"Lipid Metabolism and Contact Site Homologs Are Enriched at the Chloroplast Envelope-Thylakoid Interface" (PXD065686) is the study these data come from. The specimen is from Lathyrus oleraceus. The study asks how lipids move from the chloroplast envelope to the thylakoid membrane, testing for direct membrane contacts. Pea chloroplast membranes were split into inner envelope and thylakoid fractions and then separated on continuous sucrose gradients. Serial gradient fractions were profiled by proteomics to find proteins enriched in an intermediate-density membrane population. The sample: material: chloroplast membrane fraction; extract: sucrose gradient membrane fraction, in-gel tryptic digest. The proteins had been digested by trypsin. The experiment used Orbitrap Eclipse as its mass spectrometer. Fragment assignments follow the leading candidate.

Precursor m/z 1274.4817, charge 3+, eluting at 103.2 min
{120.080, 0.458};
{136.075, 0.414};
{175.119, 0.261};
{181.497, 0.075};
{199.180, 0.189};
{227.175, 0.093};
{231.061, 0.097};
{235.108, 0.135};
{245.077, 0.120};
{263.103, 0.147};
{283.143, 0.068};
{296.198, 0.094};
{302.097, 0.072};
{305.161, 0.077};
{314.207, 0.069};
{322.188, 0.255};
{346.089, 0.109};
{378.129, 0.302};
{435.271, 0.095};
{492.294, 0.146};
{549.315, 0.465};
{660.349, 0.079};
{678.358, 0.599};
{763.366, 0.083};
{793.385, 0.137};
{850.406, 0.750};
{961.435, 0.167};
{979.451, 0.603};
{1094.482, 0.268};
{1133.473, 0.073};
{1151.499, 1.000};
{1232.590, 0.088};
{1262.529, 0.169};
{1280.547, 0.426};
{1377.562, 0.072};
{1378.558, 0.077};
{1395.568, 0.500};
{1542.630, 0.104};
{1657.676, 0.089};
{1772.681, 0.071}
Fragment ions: y1 = 175.119, y2 = 322.188, y3 = 435.271, y4 = 492.294, y5 = 549.315, y6 = 678.358, y7 = 793.385, y8 = 850.406, y9 = 979.451, y10 = 1094.482, y11 = 1151.499, y12 = 1280.547, y13 = 1395.568, y14 = 1542.630, y15 = 1657.676, y16 = 1772.681, b2 = 227.175, b3 = 314.207, b8 = 763.366, y2-NH3 = 305.161, y6-H2O = 660.349, y9-H2O = 961.435, y11-H2O = 1133.473, y12-H2O = 1262.529, y13-H2O = 1377.562, y13-NH3 = 1378.558, b3-H2O = 296.198, a2 = 199.180, int. DD = 231.061, int. FD-CO = 235.108, int. DE = 245.077, int. FD = 263.103, int. DEG = 302.097, int. DDD = 346.089, int. FDD = 378.129, imm F = 120.080, imm Y = 136.075
Hits:
* IISYGGGDGGDDDGDDDDYFDDFDEGDEGDEGGLFR, near certain, 99%
Modifications: none | Intensity explained: 97% | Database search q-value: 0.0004 | Protein: Protein RETICULATA-RELATED 1, chloroplastic (KIW84_056920, A0A9D5ALS9)